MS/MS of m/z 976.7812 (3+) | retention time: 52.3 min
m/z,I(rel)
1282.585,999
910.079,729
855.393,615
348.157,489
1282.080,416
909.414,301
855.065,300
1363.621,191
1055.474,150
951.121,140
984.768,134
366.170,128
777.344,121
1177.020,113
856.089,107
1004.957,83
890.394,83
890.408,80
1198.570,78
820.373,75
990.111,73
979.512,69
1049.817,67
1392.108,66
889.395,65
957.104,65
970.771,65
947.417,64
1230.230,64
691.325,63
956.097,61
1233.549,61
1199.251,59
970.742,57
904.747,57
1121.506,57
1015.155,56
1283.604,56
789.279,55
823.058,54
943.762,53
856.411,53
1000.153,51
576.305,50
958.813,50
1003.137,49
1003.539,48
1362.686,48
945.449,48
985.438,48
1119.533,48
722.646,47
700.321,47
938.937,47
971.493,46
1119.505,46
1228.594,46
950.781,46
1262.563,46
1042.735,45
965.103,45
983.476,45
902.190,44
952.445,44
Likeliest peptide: no reliable match

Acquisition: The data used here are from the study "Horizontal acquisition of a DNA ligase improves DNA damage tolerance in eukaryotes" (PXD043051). The analysed material came from Adineta vaga. Sample conditions: material: whole animal soluble protein extract. The proteins were cleaved with trypsin. Analysis was carried out on timsTOF Pro.